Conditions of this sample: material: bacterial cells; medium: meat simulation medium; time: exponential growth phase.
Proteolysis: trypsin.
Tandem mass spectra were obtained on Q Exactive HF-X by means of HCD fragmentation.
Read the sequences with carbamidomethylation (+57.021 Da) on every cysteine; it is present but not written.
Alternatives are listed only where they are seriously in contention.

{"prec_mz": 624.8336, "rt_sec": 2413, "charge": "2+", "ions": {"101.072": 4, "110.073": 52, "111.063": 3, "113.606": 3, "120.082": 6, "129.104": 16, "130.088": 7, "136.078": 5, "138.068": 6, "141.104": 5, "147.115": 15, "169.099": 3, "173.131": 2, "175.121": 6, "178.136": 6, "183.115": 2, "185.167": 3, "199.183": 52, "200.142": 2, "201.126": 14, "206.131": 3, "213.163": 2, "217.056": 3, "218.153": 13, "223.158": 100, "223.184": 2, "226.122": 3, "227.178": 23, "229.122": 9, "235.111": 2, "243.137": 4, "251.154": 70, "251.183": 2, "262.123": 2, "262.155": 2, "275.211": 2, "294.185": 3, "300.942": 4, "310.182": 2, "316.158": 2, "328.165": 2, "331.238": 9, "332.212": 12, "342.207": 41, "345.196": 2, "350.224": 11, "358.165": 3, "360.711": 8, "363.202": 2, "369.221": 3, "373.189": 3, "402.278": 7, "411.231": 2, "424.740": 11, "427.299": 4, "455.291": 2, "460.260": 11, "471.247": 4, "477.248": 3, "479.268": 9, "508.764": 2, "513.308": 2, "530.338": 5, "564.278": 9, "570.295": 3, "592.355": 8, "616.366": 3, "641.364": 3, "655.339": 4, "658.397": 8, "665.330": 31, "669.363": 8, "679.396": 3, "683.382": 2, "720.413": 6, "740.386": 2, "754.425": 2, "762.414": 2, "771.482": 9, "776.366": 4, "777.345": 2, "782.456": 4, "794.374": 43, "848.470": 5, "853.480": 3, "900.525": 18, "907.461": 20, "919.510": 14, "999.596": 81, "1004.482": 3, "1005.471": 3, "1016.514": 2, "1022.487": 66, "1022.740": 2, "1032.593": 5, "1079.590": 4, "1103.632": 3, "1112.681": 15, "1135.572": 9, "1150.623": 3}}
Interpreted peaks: {"y9": 1022.487, "a2": 199.183, "y7": 794.374, "b3": 342.207, "y6": 665.330, "b2": 227.178, "y8": 907.461, "y5": 564.278, "y10": 1135.572, "y1": 175.121, "y7-H2O": 776.366, "LDIE internal": 471.247, "a4": 427.299, "y9-H2O": 1004.482, "DIE internal": 358.165, "y4": 477.248, "y3-H2O": 345.196, "y3": 363.202, "b4": 455.291, "y2": 262.155, "y7-NH3": 777.345}
Candidate sequences: {"ILDIETSNTSR": "moderate", "LLDIETSNTSR": "very weak"}
Measured neutral mass: 1247.653 Da
Further peaks fit a co-eluting peptide: HIVEIQQALAK [z=2] - y1 147.115, y2 218.153, b2 251.154, y3 331.238, b3 350.224, y4 402.278, b4 479.268, y5 530.338, b5 592.355, y6 658.397, b6 720.413, y7 771.482, b7 848.470, y8 900.525, b8 919.510, y9 999.596, b9 1032.593, b10 1103.632, y10 1112.681